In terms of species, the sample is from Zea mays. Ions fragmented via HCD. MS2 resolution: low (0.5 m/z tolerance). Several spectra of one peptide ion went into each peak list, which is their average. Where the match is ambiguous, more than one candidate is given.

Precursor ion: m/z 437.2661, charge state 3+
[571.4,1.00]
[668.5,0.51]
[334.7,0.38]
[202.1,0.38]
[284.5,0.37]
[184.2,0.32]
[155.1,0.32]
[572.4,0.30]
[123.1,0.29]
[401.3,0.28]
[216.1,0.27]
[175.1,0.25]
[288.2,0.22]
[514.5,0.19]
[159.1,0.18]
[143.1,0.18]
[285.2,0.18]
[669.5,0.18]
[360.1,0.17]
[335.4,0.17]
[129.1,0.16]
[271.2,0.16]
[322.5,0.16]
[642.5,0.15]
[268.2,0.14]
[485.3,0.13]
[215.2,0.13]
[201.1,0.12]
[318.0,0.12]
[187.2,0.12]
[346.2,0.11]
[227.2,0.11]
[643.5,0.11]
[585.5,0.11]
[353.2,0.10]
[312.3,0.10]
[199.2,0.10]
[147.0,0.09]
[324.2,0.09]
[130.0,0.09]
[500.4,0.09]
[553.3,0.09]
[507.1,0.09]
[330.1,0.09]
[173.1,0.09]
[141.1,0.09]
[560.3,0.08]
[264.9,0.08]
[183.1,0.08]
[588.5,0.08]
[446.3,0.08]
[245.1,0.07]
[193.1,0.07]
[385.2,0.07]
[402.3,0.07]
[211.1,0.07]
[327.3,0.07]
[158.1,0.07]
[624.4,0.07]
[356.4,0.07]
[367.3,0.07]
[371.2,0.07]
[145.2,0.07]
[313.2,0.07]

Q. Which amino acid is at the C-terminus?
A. R = arginine.

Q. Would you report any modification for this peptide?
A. No reportable modification.

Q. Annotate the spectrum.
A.
m/z 175.1: y1 +R
m/z 288.2: y2 +L
m/z 401.3: y3 +I
m/z 514.5: y4 +L
m/z 668.5: y6 +PG
m/z 334.7: y6^2
m/z 371.2: b3 +KLE
m/z 500.4: b4 +E
m/z 642.5: b6 +AA
m/z 158.1: y1-NH3
m/z 271.2: y2-NH3
m/z 353.2: b3-H2O
m/z 624.4: b6-H2O
m/z 446.3: b9-H2O^2
m/z 553.3: b5-H2O or y5-H2O
m/z 571.4: y5 or b5
m/z 402.3: y3 iso1
m/z 669.5: y6 iso1

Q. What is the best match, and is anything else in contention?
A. KLEEAAPGLILR
Match confidence: almost certain